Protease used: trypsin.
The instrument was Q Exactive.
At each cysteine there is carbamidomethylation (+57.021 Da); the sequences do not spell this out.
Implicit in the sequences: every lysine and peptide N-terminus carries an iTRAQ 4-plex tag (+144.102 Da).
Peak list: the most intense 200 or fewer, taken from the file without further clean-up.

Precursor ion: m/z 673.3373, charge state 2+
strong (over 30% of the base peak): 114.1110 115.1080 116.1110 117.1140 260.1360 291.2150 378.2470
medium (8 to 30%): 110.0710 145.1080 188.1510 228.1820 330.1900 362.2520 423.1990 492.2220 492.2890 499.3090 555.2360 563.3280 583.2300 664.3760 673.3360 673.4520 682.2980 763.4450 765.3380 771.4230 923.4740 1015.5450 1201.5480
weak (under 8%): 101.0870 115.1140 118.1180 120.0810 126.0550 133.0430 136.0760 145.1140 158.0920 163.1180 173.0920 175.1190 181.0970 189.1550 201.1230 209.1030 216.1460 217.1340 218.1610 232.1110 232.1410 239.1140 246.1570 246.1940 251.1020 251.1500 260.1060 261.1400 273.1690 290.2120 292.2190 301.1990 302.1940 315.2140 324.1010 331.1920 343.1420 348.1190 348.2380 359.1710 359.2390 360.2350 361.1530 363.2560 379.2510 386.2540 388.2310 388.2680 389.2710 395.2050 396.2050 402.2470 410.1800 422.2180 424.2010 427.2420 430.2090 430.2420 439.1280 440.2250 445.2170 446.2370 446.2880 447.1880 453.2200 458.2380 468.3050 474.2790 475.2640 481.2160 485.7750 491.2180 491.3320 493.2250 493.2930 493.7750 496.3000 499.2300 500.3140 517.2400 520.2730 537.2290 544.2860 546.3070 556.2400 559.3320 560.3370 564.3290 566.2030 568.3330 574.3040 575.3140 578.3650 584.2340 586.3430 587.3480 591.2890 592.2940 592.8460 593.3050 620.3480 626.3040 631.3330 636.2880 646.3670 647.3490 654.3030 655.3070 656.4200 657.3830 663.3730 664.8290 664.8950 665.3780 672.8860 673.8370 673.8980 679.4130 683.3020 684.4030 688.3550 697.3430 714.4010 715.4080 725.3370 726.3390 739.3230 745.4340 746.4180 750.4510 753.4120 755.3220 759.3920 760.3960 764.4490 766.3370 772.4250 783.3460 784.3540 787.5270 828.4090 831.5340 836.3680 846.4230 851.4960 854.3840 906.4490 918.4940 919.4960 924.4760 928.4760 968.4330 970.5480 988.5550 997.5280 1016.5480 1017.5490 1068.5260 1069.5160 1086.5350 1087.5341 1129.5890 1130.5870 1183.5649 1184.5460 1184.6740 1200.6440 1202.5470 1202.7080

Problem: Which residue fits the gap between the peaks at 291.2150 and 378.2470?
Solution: The separation is 87.0320, consistent with serine (S) at residue mass 87.0320.

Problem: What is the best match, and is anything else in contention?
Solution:
- DYCVTANSK (confidence 0.99)

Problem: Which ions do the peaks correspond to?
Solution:
- reporter ion, 114.1110
- reporter ion, 115.1080
- reporter ion, 115.1140
- reporter ion, 116.1110
- reporter ion, 117.1140
- reporter ion isotope, 118.1180
- imm(C(cam)), 133.0430
- imm(Y), 136.0760
- tag ion, 145.1080
- int. TA, 173.0920
- int. VT, 201.1230
- int. CV-CO, 232.1110
- a1, 232.1410
- int. CV, 260.1060
- b1, 260.1360
- b1 isotope, 261.1400
- y1, 291.2150
- y1 isotope, 292.2190
- int. YC, 324.1010
- int. CVT-H2O, 343.1420
- y2-H2O, 360.2350
- int. CVT, 361.1530
- y2, 378.2470
- y2 isotope, 379.2510
- a2, 395.2050
- a2 isotope, 396.2050
- b2, 423.1990
- b2 isotope, 424.2010
- y3-H2O, 474.2790
- y3-NH3, 475.2640
- y3, 492.2890
- y3 isotope, 493.2930
- a3, 555.2360
- a3 isotope, 556.2400
- y4, 563.3280
- y4 isotope, 564.3290
- b3, 583.2300
- b3 isotope, 584.2340
- y5-H2O, 646.3670
- y5-NH3, 647.3490
- a4, 654.3030
- a4 isotope, 655.3070
- y5, 664.3760
- precursor-NH3++, 664.8290
- y5 isotope, 665.3780
- precursor++, 673.3360
- precursor++ isotope, 673.8370
- b4, 682.2980
- b4 isotope, 683.3020
- y6-H2O, 745.4340
- y6-NH3, 746.4180
- y6, 763.4450
- y6 isotope, 764.4490
- b5-H2O, 765.3380
- b5-H2O isotope, 766.3370
- b5, 783.3460
- b5 isotope, 784.3540
- b6-H2O, 836.3680
- b6, 854.3840
- y7-NH3, 906.4490
- y7, 923.4740
- y7 isotope, 924.4760
- b7, 968.4330
- y8-H2O, 1068.5260
- y8-NH3, 1069.5160
- y8, 1086.5350
- y8 isotope, 1087.5341

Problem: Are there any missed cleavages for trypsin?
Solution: None were missed.